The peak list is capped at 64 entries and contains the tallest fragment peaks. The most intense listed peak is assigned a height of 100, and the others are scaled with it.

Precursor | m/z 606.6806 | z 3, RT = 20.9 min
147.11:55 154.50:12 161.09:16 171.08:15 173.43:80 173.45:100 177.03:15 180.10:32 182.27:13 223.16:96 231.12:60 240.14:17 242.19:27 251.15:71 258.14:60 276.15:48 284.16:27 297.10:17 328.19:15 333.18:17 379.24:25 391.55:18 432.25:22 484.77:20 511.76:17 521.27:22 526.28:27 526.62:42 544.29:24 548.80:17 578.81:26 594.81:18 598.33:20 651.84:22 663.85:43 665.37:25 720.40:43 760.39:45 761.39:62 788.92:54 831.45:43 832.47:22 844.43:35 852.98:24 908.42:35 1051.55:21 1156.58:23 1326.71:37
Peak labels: 147.11 -> y1 | 276.15 -> y2 | 831.45 -> y7 | 484.77 -> y8^2+ | 1156.58 -> y10 | 578.81 -> y10^2+ | 1326.71 -> y12 | 663.85 -> y12^2+ | 720.40 -> y13^2+ | 788.92 -> y14^2+ | 852.98 -> y15^2+ | 242.19 -> b2 | 379.24 -> b3 | 258.14 -> y2-18
First choice: IKHIGITSHNLNTIEK [very high]
PTMs: none | Precursor error: +2.2 ppm | Explained intensity: 33% | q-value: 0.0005 | Protein match: Aldo/keto reductase putative ferredoxin (CD630_05610, Q189A3) | Species: Clostridioides difficile | Measured neutral mass: 1817.020 Da | Stretches of unproven order: G5-I6, T7-S8, N10-I14

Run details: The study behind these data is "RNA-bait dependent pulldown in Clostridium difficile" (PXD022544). Sample origin: Clostridioides difficile 630. Experimental condition: strain: 630; material: cell lysate; extract: RNA-bait pull-down eluate (streptavidin beads). Proteolytic enzyme: trypsin. Spectra from Orbitrap Fusion, fragmentation method HCD.